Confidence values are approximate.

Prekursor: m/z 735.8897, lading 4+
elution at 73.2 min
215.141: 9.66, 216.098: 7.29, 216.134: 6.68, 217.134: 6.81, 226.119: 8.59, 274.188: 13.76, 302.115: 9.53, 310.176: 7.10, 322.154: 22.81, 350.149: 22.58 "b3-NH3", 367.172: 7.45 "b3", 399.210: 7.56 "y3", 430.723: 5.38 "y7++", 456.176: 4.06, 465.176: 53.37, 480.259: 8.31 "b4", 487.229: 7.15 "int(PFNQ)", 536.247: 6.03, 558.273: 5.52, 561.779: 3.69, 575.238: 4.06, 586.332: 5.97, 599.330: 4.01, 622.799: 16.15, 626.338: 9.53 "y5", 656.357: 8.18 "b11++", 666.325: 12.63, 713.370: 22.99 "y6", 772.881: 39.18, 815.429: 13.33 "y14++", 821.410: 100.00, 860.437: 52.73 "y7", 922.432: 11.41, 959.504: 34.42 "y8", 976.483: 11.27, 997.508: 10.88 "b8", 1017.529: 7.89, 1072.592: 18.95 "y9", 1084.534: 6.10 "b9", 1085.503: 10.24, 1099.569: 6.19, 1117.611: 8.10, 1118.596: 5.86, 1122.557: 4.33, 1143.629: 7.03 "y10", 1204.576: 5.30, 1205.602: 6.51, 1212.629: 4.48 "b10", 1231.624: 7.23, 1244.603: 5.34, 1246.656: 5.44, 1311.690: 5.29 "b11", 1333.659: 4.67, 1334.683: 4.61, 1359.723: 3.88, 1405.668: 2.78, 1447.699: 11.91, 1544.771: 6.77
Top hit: TQHLQELFSKVPFNQALVFSNLHSR
Confidence: 99%
Other contenders: none
Mods: none; Chemical formula: C134H206N38O37; Theoretical neutral mass: 2939.5406 Da; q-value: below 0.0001; Order not shown by the fragments: T1-H3, Q5-F8, P12-Q15, N21-L22, H23-R25

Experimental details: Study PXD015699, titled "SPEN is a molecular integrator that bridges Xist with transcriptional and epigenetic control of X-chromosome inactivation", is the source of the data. Sample species: Mus musculus. Sample conditions: material: nuclear extract; extract: GFP-trap immunoprecipitate. The proteins had been digested by trypsin. Instrument = Q Exactive HF-X; fragmentation = HCD.